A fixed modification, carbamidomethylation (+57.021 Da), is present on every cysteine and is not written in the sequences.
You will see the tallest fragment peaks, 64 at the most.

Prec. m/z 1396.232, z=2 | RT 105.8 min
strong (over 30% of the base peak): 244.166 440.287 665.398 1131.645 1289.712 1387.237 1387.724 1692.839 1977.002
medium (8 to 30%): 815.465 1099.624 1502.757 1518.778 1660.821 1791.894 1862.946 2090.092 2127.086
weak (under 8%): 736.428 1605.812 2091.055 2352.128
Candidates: {"STINTGKLNAVSSGGDSAPVQAAGPAPVPK": "probable"}
Mods: none
Elemental formula: C119H199N35O42
Theoretical neutral mass: 2790.4512 Da
Explained intensity: 98%
Protein: Ribonucleoside-diphosphate reductase (nrdA, Q88NM8)
Position in protein: 917-946
Taxon: Pseudomonas putida
Precursor neutral mass: 2790.449 Da
Residues the ladder does not order: S1-K7, S17-A18, P19-A22, G24-A26, P27-V28, P29-K30
Fragment assignments: y2 244.166; y4 440.287; y7 665.398; y8 736.428; b8 815.465; b11 1099.624; y12 1131.645; y14 1289.712; prec-H2O 2+ 1387.237; b15 1387.724; b16 1502.757; y17 1518.778; y18 1605.812; b18 1660.821; y19 1692.839; y20 1791.894; y21 1862.946; y22 1977.002; y23 2090.092; b23 2127.086

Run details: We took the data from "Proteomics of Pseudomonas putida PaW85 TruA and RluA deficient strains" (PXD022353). Taxonomy: Pseudomonas putida KT2440. Recorded for this sample: strain: PaW85 (KT2440 isogenic); material: whole cells; genotype: rluA deletion; medium: M9 glucose + casamino acids; time: mid-log phase. The proteins underwent trypsin digestion. The experiment used LTQ Orbitrap XL as its mass spectrometer.